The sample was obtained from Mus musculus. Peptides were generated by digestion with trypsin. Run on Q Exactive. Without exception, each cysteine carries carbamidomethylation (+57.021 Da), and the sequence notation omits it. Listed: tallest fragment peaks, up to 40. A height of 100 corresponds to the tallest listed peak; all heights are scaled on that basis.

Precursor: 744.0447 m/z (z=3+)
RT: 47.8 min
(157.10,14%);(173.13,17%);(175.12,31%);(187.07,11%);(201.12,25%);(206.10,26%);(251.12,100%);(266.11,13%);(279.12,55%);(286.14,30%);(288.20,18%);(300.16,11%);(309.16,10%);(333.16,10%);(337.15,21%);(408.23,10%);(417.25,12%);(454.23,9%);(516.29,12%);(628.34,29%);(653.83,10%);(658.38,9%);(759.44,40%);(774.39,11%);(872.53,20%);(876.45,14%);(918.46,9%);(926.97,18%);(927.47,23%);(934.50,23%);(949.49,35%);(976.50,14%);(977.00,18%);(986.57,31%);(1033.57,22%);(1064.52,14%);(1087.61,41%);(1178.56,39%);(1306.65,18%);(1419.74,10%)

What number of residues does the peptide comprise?
A total of 20 residues.

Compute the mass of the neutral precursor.
2229.112 Da, from (m/z − 1.00728) × 3.

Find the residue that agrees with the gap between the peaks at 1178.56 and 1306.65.
They sit 128.09 apart, and that matches lysine (K) (residue mass 128.09).

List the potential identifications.
MFVTGFGALKNDGFTQNNLR (high, 99%)

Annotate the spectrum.
- internal-VT-CO, 173.13
- y1+, 175.12
- internal-VT, 201.12
- a2+, 251.12
- b2+, 279.12
- y2+, 288.20
- internal-GFGA, 333.16
- y4+, 516.29
- y11++, 653.83
- y14++, 774.39
- y16++, 876.45
- y17-NH3++, 918.46
- y17++, 926.97
- y17++ iso1, 927.47
- y8+, 949.49
- y18++, 976.50
- y18++ iso1, 977.00
- y9+, 1064.52
- y10+, 1178.56
- y11+, 1306.65
- y12+, 1419.74